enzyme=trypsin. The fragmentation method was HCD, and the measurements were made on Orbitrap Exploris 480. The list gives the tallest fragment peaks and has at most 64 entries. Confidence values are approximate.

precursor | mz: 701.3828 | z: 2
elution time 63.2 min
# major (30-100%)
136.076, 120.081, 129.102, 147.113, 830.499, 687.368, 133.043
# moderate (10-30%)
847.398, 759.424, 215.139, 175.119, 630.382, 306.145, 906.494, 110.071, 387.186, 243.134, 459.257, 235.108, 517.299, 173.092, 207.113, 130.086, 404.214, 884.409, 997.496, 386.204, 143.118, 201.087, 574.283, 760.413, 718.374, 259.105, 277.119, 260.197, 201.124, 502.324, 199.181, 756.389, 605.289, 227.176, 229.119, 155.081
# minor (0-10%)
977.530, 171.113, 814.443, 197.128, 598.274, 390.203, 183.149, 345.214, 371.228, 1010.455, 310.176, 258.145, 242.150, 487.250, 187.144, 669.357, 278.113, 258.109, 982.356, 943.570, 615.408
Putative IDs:
#1 EASGNISQILEIK, 0.99
Molecular formula: C60H104N16O22
Bond coverage: 6 of 12
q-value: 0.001
Measured neutral mass: 1400.751 Da
Order not shown by the fragments: E1-A2, S3-I6, S7-Q8, L10-E11
Interpreted peaks:
| m/z | ion |
|---|---|
| 129.102 | y1-H2O |
| 130.086 | y1-NH3 |
| 147.113 | y1 |
| 173.092 | a2 |
| 201.087 | b2 |
| 260.197 | y2 |
| 371.228 | y3-H2O |
| 502.324 | y4 |
| 615.408 | y5 |
| 830.499 | y7 |